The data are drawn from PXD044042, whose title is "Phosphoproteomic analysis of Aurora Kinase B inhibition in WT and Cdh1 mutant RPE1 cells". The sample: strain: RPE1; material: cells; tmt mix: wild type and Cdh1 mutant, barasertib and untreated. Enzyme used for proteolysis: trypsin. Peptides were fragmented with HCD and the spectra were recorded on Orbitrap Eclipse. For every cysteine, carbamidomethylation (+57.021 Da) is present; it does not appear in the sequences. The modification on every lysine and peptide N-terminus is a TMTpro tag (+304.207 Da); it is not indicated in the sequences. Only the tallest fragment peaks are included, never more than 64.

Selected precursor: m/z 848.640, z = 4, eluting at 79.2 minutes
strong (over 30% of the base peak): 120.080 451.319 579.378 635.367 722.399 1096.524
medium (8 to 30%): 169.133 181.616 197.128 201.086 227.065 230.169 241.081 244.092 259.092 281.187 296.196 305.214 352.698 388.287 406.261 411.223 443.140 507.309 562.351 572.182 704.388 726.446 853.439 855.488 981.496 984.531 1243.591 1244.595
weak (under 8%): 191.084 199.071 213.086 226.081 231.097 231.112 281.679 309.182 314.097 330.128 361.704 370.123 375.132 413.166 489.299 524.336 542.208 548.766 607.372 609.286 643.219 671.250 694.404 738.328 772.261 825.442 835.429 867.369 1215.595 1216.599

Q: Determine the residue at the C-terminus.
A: K (lysine).

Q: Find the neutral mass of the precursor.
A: That works out to 3390.531 Da: (m/z − 1.00728) × 4.

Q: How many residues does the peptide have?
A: Residues: 23.

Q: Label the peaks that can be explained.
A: 451.32 = y1 +K; 579.38 = y2 +Q; 726.45 = y3 +F; 855.49 = y4 +E; 984.53 = y5 +E; 406.26 = b1 +T; 507.31 = b2 +T; 635.37 = b3 +Q; 722.40 = b4 +S; 853.44 = b5 +M; 981.50 = b6 +Q; 1096.52 = b7 +D; 1243.59 = b8 +F; 562.35 = y2-NH3; 281.68 = y2-NH3++; 489.30 = b2-H2O; 704.39 = b4-H2O; 835.43 = b5-H2O; 607.37 = a3; 694.40 = a4; 825.44 = a5; 1215.60 = a8; 169.13 = int PV-CO; 197.13 = int PV; 201.09 = int EA; 231.10 = int EE-CO; 241.08 = int EE-H2O; 244.09 = int QD; 259.09 = int EE; 296.20 = int PVV; 330.13 = int EEA; 375.13 = int MQD; 411.22 = int PVVD; 120.08 = immonium F; 305.21 = whole tag; 1216.60 = a8 isotope; 1244.60 = b8 isotope

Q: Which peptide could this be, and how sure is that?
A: TTQSMQDFPVVDS[+79.9663]EEEAEEEFQK
ID confidence: 0.99

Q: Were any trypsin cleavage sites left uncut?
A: No missed sites.

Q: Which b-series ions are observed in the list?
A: b1, b2, b3, b4, b5, b6, b7 and b8.

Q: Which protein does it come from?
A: Tuftelin-interacting protein 11 (TFIP11, Q9UBB9), residues 198 to 220.

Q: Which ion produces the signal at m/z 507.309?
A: The ion b2 accounts for m/z 507.309: the first 2 residues (TT), charge 1+.